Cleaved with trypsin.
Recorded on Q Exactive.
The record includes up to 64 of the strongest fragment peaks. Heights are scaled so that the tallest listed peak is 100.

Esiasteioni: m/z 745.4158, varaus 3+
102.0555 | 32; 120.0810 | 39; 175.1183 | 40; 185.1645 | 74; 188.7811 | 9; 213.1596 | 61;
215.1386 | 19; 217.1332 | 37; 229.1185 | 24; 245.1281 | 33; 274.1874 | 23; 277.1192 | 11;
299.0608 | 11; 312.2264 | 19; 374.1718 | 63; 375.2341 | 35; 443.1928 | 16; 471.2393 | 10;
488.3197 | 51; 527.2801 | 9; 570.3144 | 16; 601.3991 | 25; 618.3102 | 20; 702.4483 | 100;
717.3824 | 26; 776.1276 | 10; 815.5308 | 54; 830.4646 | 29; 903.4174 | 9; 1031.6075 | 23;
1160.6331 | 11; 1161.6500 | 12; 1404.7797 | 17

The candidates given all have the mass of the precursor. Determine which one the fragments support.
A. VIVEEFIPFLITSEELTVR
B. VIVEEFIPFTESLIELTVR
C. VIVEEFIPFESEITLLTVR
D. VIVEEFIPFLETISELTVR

C = VIVEEFIPFESEITLLTVR. b and y ions matched in the spectrum: 11 for A, 11 for B, 15 for C and 11 for D.

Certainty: very high
Fragment assignments:
175.1183 → y1
274.1874 → y2
375.2341 → y3
488.3197 → y4
601.3991 → y5
702.4483 → y6
815.5308 → y7
1031.6075 → y9
1160.6331 → y10
1404.7797 → y12
213.1596 → b2
312.2264 → b3
570.3144 → b5
717.3824 → b6
830.4646 → b7
185.1645 → a2
215.1386 → int. IT
217.1332 → int. PF-CO
229.1185 → int. VE
245.1281 → int. PF
277.1192 → int. EF
374.1718 → int. PFE
102.0555 → imm(E)
120.0810 → imm(F)